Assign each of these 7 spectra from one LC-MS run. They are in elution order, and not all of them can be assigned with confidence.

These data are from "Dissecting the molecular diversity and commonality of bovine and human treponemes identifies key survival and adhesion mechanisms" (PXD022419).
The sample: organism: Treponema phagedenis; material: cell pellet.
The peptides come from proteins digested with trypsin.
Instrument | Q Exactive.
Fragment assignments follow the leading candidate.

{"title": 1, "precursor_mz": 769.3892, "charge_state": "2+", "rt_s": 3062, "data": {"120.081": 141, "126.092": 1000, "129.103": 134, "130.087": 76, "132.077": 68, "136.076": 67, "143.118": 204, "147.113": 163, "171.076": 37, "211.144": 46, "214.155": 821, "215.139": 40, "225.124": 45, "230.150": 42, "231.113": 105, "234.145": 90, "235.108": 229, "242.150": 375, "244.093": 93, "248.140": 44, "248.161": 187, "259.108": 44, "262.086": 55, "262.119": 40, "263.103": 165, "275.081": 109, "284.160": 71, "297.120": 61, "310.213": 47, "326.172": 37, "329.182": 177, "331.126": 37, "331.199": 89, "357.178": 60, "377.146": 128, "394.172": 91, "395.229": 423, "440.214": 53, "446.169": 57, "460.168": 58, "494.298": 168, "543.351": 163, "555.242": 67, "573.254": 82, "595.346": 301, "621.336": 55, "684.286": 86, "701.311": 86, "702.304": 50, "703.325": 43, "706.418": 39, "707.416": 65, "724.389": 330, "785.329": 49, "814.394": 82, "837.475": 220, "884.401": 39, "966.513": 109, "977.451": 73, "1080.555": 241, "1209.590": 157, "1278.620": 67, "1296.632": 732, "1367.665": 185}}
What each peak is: y1 (147.113); y2 (248.161); y3 (395.229); y4 (494.298); y5 (595.346); y6 (724.389); y7 (837.475); y8 (966.513); y9 (1080.555); y10 (1209.590); y11 (1296.632); y12 (1367.665); b2 (242.150); b3 (329.182); b6 (701.311); b7 (814.394); y1-H2O (129.103); y1-NH3 (130.087); y2-H2O (230.150); y11-H2O (1278.620); b2-NH3 (225.124); b4-H2O (440.214); b5-NH3 (555.242); b6-NH3 (684.286); a1 (143.118); a2 (214.155); int(EN) (244.093); int(SEN) (331.126); int(NEI) (357.178); int(SENE) (460.168); F immonium (120.081); K(ac)-NH3 immonium (126.092)
Top candidate: K[Acetyl]ASENEIETVFTK
How sure: 0.65
Also possible: [Acetyl]-KASENEIETVFTK, probability 0.25
Source protein: Uronate isomerase (uxaC, A0A0B7H3E9)

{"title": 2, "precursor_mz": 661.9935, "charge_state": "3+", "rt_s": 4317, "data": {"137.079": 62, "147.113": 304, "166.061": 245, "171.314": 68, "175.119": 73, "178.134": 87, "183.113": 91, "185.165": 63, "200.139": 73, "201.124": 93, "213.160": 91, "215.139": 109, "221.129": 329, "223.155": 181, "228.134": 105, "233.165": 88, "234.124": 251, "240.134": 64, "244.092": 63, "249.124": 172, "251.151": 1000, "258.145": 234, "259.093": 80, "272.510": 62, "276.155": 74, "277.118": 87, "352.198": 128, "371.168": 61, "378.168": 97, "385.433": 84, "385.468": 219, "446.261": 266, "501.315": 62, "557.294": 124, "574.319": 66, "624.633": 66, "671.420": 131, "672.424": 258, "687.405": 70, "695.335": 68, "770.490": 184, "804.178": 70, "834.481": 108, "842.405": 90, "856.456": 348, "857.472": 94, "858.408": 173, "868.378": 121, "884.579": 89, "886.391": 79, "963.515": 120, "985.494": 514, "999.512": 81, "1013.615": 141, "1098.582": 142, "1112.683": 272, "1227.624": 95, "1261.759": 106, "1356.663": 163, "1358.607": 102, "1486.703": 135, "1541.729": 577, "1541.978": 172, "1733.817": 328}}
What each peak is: y1 (147.113); y2 (276.155); y4 (446.261); y5 (574.319); y6 (687.405); y8 (985.494); y9 (1098.582); y10 (1227.624); y11 (1356.663); y14 (1733.817); b2 (251.151); b3 (352.198); b7 (886.391); y2-H2O (258.145); y5-NH3 (557.294); y14-H2O^2+ (858.408); b7-H2O (868.378); a2 (223.155); int(TF-CO) (221.129); int(TF) (249.124); int(EE) (259.093); int(FE) (277.118); int(TFE) (378.168)
Top candidate: LHTFEEEIEFIQGLEK, carrying a sodium ion in place of a proton (+21.982 Da) at an undetermined site
How sure: 0.90
Source protein: glycerophosphodiester phosphodiesterase (glpQ, A0AAE6IW36)

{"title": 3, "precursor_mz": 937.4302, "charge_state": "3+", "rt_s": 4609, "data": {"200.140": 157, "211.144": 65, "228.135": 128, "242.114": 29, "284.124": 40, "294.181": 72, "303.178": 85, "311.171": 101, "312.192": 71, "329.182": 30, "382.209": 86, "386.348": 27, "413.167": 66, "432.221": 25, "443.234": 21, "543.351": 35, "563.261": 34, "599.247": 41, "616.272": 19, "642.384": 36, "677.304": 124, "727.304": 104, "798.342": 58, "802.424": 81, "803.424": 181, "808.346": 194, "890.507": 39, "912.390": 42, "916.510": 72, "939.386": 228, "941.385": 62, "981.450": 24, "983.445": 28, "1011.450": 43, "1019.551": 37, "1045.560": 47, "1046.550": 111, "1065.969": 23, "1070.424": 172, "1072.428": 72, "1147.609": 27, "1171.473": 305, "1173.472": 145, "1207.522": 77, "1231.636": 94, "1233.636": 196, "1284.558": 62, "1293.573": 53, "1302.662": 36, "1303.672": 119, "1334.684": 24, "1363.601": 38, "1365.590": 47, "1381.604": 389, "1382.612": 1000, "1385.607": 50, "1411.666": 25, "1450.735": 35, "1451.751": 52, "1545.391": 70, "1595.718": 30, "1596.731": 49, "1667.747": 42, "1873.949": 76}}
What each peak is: y2 (303.178); y3 (432.221); y4 (563.261); y5 (677.304); y6 (808.346); y7 (939.386); y8 (1070.424); y9 (1171.473); y10 (1284.558); y11 (1381.604); b2 (228.135); b3 (329.182); y11-H2O (1363.601); b3-H2O (311.171); b4-H2O (382.209); a2 (200.140); int(PAD) (284.124); int(PLT-H2O) (294.181); int(PLT) (312.192); int(PADE) (413.167); int(PLTM) (443.234); y11 isotope (1382.612)
Top candidate: NLTAPADEW[Oxidation]QAGGVPLTMMMNMEQR picked at isotope +3
How sure: 0.95
Source protein: Pyrophosphate--fructose 6-phosphate 1-phosphotransferase (pfp, A0A0B7GS32)

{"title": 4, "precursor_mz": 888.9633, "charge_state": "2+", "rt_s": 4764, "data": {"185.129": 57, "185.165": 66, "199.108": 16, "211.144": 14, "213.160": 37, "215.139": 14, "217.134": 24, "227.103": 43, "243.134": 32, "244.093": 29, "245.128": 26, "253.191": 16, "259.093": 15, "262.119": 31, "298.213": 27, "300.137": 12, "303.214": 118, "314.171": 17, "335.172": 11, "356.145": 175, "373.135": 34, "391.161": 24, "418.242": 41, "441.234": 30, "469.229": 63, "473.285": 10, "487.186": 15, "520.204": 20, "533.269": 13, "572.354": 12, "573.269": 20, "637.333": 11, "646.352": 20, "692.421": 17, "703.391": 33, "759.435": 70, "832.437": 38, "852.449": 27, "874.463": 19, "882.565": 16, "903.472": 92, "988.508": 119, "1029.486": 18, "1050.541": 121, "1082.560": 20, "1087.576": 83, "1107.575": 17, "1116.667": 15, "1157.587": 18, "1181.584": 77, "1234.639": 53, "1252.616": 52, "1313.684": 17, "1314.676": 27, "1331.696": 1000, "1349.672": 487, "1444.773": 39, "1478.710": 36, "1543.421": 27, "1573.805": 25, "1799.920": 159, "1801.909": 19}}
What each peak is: y4 (473.285); y5 (572.354); y6 (703.391); y7 (832.437); y8 (903.472); y9 (1050.541); y10 (1181.584); y11 (1252.616); y12 (1349.672); y13 (1478.710); b2 (185.129); b3 (298.213); y14-H2O (1573.805); int(PAM) (300.137); int(ALE) (314.171)
Top candidate: IALEPAMFAEMVQAVR picked at isotope +1
How sure: 0.99
Source protein: SAF domain protein (FUT82_11785, A0A0B7H211)

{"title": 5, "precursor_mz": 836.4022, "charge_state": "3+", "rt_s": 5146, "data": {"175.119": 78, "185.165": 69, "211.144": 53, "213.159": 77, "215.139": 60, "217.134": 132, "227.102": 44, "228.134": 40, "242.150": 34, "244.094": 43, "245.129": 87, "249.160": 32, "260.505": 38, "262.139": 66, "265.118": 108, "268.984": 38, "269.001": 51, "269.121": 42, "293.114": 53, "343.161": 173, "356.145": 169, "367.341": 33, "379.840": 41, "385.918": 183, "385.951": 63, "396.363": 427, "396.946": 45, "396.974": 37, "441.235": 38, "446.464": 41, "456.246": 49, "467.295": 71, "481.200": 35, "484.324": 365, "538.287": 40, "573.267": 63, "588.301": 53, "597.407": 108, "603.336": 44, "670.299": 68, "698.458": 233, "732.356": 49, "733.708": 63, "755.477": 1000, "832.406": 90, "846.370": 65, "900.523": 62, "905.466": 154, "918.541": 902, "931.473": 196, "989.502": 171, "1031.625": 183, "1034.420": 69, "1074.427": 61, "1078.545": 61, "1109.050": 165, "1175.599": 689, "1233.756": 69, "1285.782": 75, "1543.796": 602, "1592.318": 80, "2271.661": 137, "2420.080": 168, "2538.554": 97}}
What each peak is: y2 (262.139); y5 (603.336); y7 (832.406); y8 (931.473); y9 (1078.545); y10 (1175.599); y10^2+ (588.301); b2 (213.159); b6 (732.356); b7-NH3 (846.370); a2 (185.165)
Top candidate: LVFNEEMPEEIPFVNDLLDDK picked at isotope +1
How sure: 0.50
Also possible: LVFN[Deamidated]EEMPEEIPFVNDLLDDK, probability 0.40
Source protein: DNA-directed RNA polymerase subunit beta' (rpoC, A0AAE6M8H3)

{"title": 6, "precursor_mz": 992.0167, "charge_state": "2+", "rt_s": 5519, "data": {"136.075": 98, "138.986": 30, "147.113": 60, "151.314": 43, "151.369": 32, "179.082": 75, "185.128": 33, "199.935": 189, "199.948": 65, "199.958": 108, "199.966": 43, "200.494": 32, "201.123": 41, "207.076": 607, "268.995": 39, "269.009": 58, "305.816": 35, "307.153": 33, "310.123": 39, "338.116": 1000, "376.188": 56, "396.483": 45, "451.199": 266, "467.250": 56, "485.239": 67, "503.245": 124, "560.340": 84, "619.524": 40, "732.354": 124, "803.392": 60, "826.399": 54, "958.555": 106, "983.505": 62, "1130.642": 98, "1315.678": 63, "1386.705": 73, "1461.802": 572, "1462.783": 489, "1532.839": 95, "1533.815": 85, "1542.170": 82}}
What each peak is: y1 (147.113); y5 (560.340); y9 (958.555); y11 (1130.642); y14 (1461.802); y15 (1532.839); b1 (207.076); b2 (338.116); b3 (451.199); a1 (179.082); a2 (310.123); prec-NH3^2+ (983.505); int(IA) (185.128); Y immonium (136.075)
Top candidate: [Carbamyl]-YMIAPSFTALDAVSQVVK
How sure: 0.40

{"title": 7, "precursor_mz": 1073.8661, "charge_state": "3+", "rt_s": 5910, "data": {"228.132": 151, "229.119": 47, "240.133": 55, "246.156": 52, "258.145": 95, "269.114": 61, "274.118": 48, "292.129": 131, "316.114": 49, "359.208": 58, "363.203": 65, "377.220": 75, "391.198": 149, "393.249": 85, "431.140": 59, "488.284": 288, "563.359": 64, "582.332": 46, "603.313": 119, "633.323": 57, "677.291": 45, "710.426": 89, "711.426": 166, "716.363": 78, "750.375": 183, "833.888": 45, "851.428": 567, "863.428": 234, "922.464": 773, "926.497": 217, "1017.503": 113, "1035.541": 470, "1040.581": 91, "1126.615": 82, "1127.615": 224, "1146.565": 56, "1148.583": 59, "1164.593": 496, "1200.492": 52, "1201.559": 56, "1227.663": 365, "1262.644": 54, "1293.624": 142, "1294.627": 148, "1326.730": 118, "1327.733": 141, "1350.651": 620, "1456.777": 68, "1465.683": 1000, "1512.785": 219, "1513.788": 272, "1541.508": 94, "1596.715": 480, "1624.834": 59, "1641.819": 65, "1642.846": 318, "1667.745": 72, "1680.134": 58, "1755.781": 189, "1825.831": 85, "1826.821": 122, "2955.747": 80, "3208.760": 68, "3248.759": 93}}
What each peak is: y13 (1164.593); b15 (1465.683); y27-NH3^2+ (1262.644)
Top candidate: MSGDLSSNVTVSVTSSTISSNVASKAAFGGSGGR picked at isotope +1
How sure: 0.35